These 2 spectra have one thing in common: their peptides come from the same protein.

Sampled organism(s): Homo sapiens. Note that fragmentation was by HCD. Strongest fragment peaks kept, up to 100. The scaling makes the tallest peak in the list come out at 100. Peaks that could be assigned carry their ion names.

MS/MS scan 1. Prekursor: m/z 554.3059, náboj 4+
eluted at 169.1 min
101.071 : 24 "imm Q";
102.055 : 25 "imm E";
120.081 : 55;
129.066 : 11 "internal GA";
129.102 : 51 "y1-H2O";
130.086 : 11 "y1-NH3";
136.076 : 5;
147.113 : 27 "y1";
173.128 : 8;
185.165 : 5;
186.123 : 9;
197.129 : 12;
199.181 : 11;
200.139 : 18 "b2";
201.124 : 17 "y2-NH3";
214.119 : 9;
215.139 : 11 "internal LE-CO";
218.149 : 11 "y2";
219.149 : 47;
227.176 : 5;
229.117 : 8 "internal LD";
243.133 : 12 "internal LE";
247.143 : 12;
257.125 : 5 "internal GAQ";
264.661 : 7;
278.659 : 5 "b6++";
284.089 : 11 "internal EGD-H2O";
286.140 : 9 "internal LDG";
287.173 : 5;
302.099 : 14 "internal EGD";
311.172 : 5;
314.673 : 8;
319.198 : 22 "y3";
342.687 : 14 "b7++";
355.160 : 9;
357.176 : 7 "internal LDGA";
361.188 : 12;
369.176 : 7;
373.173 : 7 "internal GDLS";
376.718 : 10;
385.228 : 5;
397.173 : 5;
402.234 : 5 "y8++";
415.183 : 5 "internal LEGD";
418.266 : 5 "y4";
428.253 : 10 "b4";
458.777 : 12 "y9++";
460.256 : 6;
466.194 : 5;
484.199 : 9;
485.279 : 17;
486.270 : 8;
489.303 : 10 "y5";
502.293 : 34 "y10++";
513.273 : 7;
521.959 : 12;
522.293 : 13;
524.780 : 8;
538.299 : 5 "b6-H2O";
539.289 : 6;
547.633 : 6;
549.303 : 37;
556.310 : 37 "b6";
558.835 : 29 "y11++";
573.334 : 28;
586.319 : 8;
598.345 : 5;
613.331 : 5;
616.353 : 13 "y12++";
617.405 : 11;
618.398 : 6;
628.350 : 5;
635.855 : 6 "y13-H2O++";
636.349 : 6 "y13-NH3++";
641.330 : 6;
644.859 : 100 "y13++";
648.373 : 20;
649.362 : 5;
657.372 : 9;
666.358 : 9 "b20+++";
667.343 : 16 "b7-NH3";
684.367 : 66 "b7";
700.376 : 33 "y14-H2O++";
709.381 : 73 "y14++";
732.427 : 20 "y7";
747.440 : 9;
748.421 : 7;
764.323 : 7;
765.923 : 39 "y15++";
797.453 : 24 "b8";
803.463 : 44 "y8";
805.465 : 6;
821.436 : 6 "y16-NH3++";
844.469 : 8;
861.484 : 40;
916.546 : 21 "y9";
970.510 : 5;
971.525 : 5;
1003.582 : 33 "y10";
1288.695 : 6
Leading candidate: AKLDGAQLEGDLSLADKAVTAK
Assignment confidence: 99%

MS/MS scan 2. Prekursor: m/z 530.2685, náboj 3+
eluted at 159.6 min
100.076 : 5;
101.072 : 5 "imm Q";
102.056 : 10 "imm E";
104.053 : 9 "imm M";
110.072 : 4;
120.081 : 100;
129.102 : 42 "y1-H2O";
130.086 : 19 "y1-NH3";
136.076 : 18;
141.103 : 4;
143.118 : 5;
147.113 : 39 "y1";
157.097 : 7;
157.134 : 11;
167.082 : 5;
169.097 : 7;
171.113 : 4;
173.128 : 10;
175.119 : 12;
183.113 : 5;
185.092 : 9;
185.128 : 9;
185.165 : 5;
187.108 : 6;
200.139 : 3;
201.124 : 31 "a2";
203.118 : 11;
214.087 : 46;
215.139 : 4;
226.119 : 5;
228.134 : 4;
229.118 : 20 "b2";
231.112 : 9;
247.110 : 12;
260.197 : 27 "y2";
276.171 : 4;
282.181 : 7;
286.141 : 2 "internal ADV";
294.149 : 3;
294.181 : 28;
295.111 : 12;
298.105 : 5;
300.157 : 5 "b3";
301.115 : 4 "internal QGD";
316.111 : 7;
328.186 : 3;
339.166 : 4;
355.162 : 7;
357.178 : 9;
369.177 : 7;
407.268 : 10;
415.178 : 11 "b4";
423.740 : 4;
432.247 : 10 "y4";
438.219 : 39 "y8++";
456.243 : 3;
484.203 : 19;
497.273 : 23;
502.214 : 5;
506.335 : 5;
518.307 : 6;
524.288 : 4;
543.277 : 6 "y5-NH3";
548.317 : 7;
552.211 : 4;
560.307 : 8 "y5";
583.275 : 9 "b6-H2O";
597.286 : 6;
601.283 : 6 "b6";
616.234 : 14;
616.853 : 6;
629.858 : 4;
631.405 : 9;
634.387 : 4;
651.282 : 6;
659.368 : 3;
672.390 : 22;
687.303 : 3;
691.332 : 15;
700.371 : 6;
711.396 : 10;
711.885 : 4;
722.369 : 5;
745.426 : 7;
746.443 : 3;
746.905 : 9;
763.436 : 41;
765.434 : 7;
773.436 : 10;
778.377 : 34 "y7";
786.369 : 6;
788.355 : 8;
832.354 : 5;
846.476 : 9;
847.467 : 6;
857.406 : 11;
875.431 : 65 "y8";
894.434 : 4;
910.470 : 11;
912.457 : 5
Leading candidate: VEADVSLPSMQGDLK
Assignment confidence: 95%

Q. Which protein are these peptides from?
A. Protein AHNAK2 (AHNAK2, Q8IVF2).